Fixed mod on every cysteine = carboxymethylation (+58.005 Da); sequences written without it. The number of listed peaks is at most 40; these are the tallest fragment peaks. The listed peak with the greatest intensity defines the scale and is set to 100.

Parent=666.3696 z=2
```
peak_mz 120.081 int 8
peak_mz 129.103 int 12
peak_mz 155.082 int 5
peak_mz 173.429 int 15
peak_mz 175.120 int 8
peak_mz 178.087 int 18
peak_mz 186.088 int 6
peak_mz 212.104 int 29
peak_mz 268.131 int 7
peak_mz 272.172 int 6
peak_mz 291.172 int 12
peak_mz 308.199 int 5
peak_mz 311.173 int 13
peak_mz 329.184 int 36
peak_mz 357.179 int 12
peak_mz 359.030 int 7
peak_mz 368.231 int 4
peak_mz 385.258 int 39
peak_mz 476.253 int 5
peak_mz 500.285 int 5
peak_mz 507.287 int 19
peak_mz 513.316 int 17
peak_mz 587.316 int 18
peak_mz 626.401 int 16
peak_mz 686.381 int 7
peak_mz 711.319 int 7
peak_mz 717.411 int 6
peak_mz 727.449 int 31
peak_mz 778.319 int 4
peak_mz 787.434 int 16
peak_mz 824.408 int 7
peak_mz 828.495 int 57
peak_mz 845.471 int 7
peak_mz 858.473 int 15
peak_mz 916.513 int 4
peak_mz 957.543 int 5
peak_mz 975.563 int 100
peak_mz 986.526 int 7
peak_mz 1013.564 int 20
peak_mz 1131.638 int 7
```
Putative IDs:
  (+27.99)-ATGVFTTLQPLR, 0.35
  AT(+27.99)GVFTTLQPLR, 0.05
  another sequence or form, 0.60
Same sequence; the site is what is uncertain.
Neutral mass: 1330.725 Da
Peak annotations (first sequence):
| m/z | ion |
|---|---|
| 175.120 | y1 |
| 385.258 | y3 |
| 513.316 | y4 |
| 626.401 | y5 |
| 727.449 | y6 |
| 828.495 | y7 |
| 975.563 | y8 |
| 357.179 | b4 |
| 368.231 | y3-NH3 |
| 957.543 | y8-H2O |
| 329.184 | a4 |
| 120.081 | Imm-F |

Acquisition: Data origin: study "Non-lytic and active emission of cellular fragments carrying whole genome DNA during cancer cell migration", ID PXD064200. The analysed material came from Mus musculus. The enzyme used for digestion was trypsin. Measurements were performed with Orbitrap Fusion as the instrument.